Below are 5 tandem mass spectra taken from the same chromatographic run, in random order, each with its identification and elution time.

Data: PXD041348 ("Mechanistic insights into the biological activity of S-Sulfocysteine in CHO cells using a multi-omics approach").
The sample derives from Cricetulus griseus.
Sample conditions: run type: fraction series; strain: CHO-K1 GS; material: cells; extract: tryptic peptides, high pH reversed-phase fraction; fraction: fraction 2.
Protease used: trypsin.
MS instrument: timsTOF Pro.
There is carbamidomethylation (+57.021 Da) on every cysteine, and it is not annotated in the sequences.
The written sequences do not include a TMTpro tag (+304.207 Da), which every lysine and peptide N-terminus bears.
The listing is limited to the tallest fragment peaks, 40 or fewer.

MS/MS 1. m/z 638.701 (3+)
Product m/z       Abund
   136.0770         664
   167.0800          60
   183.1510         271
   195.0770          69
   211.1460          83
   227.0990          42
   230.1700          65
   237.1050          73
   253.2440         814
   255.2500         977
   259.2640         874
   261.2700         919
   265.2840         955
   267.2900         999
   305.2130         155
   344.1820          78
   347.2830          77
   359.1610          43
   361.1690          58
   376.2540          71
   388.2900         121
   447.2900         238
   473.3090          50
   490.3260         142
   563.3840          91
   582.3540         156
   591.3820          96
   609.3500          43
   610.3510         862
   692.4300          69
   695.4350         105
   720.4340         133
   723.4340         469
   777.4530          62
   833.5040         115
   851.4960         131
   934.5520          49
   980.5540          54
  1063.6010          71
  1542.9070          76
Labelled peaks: 344.1820 -> y3+ +PLD, 833.5040 -> y5+ +GK, 934.5520 -> y6+ +T, 1063.6010 -> y7+ +E, 376.2540 -> b1+ +A, 447.2900 -> b2+ +A, 610.3510 -> b3+ +Y, 723.4340 -> b4+ +L, 851.4960 -> b5+ +Q, 980.5540 -> b6+ +E, 777.4530 -> b9-NH3++, 582.3540 -> a3+, 591.3820 -> internal TGK, 136.0770 -> immonium Y, 305.2130 -> tag ion
Top candidate: AAYLQETGKPLD [near certain]
RT (min): 102.4

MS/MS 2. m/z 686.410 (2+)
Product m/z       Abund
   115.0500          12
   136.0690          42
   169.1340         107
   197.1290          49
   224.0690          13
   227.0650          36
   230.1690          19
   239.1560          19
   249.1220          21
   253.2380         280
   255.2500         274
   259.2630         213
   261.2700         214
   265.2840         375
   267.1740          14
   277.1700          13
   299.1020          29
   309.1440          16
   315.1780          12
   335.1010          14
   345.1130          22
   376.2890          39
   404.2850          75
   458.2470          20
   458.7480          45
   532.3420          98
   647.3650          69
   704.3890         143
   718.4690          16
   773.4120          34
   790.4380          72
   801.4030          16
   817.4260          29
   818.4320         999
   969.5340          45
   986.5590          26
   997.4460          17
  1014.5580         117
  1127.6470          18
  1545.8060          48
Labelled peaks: 404.2850 -> b1+ +V, 532.3420 -> b2+ +Q, 647.3650 -> b3+ +D, 704.3890 -> b4+ +G, 818.4320 -> b5+ +N, 1014.5580 -> b7+ +PV, 1127.6470 -> b8+ +I, 801.4030 -> b5-NH3+, 376.2890 -> a1+, 790.4380 -> a5+, 986.5590 -> a7+, 169.1340 -> internal PV-CO, 197.1290 -> internal PV
Top candidate: VQDGNPVILL [near certain]
RT (min): 145.9

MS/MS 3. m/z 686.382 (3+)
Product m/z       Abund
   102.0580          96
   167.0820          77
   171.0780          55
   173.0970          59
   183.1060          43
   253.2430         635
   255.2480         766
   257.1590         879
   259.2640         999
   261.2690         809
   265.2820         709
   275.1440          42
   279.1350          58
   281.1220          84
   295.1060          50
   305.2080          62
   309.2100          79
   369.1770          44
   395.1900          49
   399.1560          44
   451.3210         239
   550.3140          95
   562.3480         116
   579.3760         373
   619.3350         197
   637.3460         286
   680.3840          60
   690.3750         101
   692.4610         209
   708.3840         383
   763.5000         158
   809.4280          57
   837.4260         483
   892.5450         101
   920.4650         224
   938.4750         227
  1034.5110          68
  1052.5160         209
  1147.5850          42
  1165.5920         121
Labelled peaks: 451.3210 -> y1+ +K, 579.3760 -> y2+ +Q, 692.4610 -> y3+ +L, 763.5000 -> y4+ +A, 892.5450 -> y5+ +E, 550.3140 -> b3+ +GTS, 637.3460 -> b4+ +S, 708.3840 -> b5+ +A, 837.4260 -> b6+ +E, 938.4750 -> b7+ +T, 1052.5160 -> b8+ +N, 1165.5920 -> b9+ +L, 562.3480 -> y2-NH3+, 619.3350 -> b4-H2O+, 690.3750 -> b5-H2O+, 920.4650 -> b7-H2O+, 1034.5110 -> b8-H2O+, 1147.5850 -> b9-H2O+, 809.4280 -> a6+, 680.3840 -> prec-H2O+++
Top candidate: GTSSAETNLEALQK [near certain]
RT (min): 93.1

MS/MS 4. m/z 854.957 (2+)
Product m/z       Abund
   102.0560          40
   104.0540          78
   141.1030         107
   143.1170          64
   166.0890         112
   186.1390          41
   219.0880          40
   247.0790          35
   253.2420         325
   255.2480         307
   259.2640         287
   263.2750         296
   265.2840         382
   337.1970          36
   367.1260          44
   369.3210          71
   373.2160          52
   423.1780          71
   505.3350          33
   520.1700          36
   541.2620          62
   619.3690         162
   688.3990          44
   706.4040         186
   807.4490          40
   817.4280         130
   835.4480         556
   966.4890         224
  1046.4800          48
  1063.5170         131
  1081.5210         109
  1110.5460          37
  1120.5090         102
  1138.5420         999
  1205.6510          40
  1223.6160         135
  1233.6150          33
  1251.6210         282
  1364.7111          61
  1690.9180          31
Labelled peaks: 505.3350 -> b2+ +SL, 619.3690 -> b3+ +N, 706.4040 -> b4+ +S, 835.4480 -> b5+ +E, 966.4890 -> b6+ +M, 1081.5210 -> b7+ +D, 1138.5420 -> b8+ +G, 1251.6210 -> b9+ +I, 1364.7111 -> b10+ +L, 688.3990 -> b4-H2O+, 817.4280 -> b5-H2O+, 1063.5170 -> b7-H2O+, 1120.5090 -> b8-H2O+, 1233.6150 -> b9-H2O+, 807.4490 -> a5+, 1110.5460 -> a8+, 102.0560 -> immonium E, 104.0540 -> immonium M
Top candidate: SLNSEMDGILVNL [near certain]
RT (min): 168.5

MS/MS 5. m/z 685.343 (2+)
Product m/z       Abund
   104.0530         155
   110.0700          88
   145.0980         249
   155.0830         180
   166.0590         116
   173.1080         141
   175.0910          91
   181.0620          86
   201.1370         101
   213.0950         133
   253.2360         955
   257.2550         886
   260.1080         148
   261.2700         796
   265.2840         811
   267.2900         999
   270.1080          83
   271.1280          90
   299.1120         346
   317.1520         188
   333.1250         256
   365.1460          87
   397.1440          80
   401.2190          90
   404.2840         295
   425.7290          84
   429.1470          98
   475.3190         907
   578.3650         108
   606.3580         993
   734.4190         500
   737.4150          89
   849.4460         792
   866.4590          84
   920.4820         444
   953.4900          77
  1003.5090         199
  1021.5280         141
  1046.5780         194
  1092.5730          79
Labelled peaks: 404.2840 -> b1+ +V, 475.3190 -> b2+ +A, 606.3580 -> b3+ +M, 734.4190 -> b4+ +Q, 849.4460 -> b5+ +D, 920.4820 -> b6+ +A, 1021.5280 -> b7+ +T, 1092.5730 -> b8+ +A, 260.1080 -> y2-H2O+, 1003.5090 -> b7-H2O+, 578.3650 -> a3+, 104.0530 -> immonium M
Top candidate: VAMQDATAQM [near certain]
RT (min): 96.2